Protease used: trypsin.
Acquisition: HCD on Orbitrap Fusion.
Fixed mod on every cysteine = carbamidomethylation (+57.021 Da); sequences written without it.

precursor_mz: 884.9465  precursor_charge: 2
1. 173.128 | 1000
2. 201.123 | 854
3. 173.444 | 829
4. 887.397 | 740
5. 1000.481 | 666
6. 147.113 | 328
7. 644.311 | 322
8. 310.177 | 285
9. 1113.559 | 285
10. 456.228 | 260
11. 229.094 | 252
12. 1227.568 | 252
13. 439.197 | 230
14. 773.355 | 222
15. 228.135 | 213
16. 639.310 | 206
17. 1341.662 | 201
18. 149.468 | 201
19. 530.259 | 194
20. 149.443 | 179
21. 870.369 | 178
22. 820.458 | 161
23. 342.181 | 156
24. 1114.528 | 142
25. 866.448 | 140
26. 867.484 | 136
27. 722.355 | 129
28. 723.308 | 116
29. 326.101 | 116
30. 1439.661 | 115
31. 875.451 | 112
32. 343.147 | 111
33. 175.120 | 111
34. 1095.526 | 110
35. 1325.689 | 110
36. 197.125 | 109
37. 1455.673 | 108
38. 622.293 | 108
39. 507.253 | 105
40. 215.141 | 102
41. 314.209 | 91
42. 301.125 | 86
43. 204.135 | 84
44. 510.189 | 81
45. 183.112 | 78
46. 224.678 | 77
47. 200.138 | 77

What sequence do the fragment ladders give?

With a charge of 2+, the precursor at m/z 884.9465 amounts to 1767.878 Da as a neutral molecule.

Starting from water plus a proton (19.018), the y series reads from the C-terminus:
y1 147.113: +128.095 = K
y2 310.177: +163.064 = Y
y4 530.259: +220.082 = a gap (could be G + Y, in either order)
y5 644.311: +114.052 = N
y6 773.355: +129.044 = E
y7 887.397: +114.042 = N
y8 1000.481: +113.084 = L/I
y9 1113.559: +113.078 = L/I
y11 1341.662: +228.103 = a gap (could be D + L/I, or E + V, or M + P, or N + N, in either order)
Last y ion to whole peptide (MH+): 427.22 = a gap, not read here

b series | from N-terminus | start H+ (1.007):
b2 201.123: +200.116 = a gap (could be L/I + S, or T + V, in either order)
b3 314.209: +113.086 = L/I

Across the two ladders, b 314.209 to the complement of y 1341.662: 114.02 = N

Sequence with mass gaps: [200.116 Da]LN[228.103 Da]LLNEN[220.082 Da]YK. L is written for L/I.

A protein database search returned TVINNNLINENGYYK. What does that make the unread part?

TV weighs 200.116, for the gap of 200.116.
NN weighs 228.086, for the gap of 228.103.
GY weighs 220.085, for the gap of 220.082.
The whole peptide comes to 1767.879 Da, against 1767.878 measured.

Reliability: secure
Annotation: [(173.128, "a2"), (201.123, "b2"), (887.397, "y7"), (1000.481, "y8"), (147.113, "y1"), (644.311, "y5"), (310.177, "y2"), (1113.559, "y9"), (229.094, "internal-NN"), (773.355, "y6"), (228.135, "internal-IN"), (639.310, "b6-NH3"), (1341.662, "y11"), (530.259, "y4"), (870.369, "y7-NH3"), (342.181, "internal-INN"), (1095.526, "y9-H2O"), (1455.673, "y12"), (314.209, "b3"), (183.112, "b2-H2O")]